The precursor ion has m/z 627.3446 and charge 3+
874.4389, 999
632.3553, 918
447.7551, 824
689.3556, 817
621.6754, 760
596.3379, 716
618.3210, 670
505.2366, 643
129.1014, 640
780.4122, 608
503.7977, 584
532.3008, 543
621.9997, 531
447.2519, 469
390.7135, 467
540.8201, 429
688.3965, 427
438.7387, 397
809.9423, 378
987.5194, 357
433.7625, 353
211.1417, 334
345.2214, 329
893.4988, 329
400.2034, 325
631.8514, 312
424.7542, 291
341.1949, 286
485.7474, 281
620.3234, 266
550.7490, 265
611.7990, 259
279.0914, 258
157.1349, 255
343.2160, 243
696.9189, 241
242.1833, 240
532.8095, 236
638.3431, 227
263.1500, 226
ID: KLMHQAALLGQALQDSR, probability 0.99
PTMs: none
Chemical formula: C80H138N26O24S
Precursor mass error: +1.2 ppm
Intensity explained: 61%
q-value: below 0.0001
Source protein: Thioredoxin reductase 1, cytoplasmic (TXNRD1, Q16881)
Location: 218-234
Protein's organism: Homo sapiens
Precursor neutral mass: 1879.012 Da
Residues the ladder does not order: K1-L2, M3-Q5, Q14-D15, S16-R17
Peak labels: 242.1833 = b_2; 390.7135 = b_7^2; 400.2034 = y_7-18^2; 438.7387 = b_8-17^2; 447.2519 = b_8^2; 485.7474 = y_9-17^2; 503.7977 = b_9^2; 505.2366 = y_4; 532.3008 = b_10^2; 596.3379 = b_11^2; 618.3210 = y_5; 620.3234 = b_5-18; 621.6754 = parent-17^3; 631.8514 = b_12^2; 638.3431 = b_5; 688.3965 = b_13^2; 689.3556 = y_6; 780.4122 = b_7; 809.9423 = b_15^2; 874.4389 = y_8; 893.4988 = b_8; 987.5194 = y_9

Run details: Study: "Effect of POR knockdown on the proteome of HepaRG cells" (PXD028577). This sample is of Homo sapiens origin. Recorded for this sample: strain: HepaRG; material: differentiated HepaRG cells. Proteolysis was carried out with trypsin. What were the spectra measured on? 6550 iFunnel Q-TOF LC/MS.